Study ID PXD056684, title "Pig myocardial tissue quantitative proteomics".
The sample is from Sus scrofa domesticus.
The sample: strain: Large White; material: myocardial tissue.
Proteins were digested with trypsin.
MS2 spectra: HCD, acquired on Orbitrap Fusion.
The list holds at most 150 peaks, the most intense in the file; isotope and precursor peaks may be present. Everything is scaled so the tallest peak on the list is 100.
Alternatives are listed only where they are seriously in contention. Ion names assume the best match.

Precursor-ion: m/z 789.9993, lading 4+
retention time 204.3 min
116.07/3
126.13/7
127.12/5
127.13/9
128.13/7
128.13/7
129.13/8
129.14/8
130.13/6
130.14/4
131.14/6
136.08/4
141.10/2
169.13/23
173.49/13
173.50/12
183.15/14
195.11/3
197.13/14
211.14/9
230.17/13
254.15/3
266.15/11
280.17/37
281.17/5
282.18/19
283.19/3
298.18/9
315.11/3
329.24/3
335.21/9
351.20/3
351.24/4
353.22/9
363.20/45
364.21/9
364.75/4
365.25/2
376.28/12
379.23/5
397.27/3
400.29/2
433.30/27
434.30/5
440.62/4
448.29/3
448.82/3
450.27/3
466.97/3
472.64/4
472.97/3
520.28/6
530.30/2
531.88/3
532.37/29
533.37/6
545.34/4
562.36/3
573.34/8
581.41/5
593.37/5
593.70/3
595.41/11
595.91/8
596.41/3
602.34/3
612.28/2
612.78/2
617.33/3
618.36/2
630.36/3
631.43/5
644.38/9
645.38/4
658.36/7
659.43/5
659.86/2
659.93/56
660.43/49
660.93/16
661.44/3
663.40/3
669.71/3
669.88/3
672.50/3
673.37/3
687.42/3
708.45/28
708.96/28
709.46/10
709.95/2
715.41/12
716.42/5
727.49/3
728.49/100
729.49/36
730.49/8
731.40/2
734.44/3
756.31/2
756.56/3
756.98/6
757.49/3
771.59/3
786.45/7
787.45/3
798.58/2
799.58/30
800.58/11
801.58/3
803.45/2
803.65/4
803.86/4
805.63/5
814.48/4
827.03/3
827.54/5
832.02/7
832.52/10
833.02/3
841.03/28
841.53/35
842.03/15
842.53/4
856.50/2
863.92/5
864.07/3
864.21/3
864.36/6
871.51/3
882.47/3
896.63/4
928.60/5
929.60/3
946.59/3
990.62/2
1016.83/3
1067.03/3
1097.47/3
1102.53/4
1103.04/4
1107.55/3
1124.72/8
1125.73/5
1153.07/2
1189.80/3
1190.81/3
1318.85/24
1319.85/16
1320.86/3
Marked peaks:
376.28	y1
433.30	y2
532.37	y3
631.43	y4
728.49	y5
364.75	y5++
928.60	y7
1124.72	y9
329.24	b1
799.58	b3
400.29	b3++
896.63	b4
448.82	b4++
1189.80	b7
595.41	b7++
1318.85	b8
659.93	b8++
708.45	b9++
756.98	b10++
841.03	b12++
832.02	b12-H2O++
771.59	a3
169.13	internal PV-CO
183.15	internal PI-CO
195.11	internal PP
197.13	internal PV
211.14	internal PI
266.15	internal PPA
280.17	internal PVT-H2O
282.18	internal API
298.18	internal PVT
353.22	internal APIA
363.20	internal PPPA
379.23	internal PAPI
450.27	internal PAPIA
520.28	internal PPPVE
573.34	internal PPPAPI
617.33	internal PPPVEP
230.17	whole tag
126.13	reporter
127.12	reporter
127.13	reporter
128.13	reporter
128.13	reporter
129.13	reporter
129.14	reporter
130.13	reporter
130.14	reporter
131.14	reporter
281.17	internal PVT-H2O iso1
283.19	internal API iso1
364.21	internal PPPA iso1
365.25	y5++ iso1
434.30	y2 iso1
533.37	y3 iso1
595.91	b7++ iso1
596.41	b7++ iso2
660.43	b8++ iso1
660.93	b8++ iso2
661.44	b8++ iso3
708.96	b9++ iso1
709.46	b9++ iso2
709.95	b9++ iso3
729.49	y5 iso1
730.49	y5 iso2
757.49	b10++ iso1
800.58	b3 iso1
801.58	b3 iso2
832.52	b12-H2O++ iso1
833.02	b12-H2O++ iso2
841.53	b12++ iso1
842.03	b12++ iso2
842.53	b12++ iso3
929.60	y7 iso1
1125.73	y9 iso1
1190.81	b7 iso1
1319.85	b8 iso1
1320.86	b8 iso2
Proposed peptide: [TMT6plex]-VIK[TMT6plex]PPPVEPPPAPIAAPVTVPVVGK[TMT6plex] (99%)
Mods: a TMT 6/10/11-plex tag on the N-terminus, a TMT 6/10/11-plex tag on K3 and a TMT 6/10/11-plex tag on K25; Molecular formula: C143[13C]12H257N30[15N]3O35; Mass error: +0.7 ppm; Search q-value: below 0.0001; Precursor neutral mass: 3155.968 Da; Order not shown by the fragments: I2-K3, P5-V7, P11-A12, P13-A16, P17-V18, T19-V20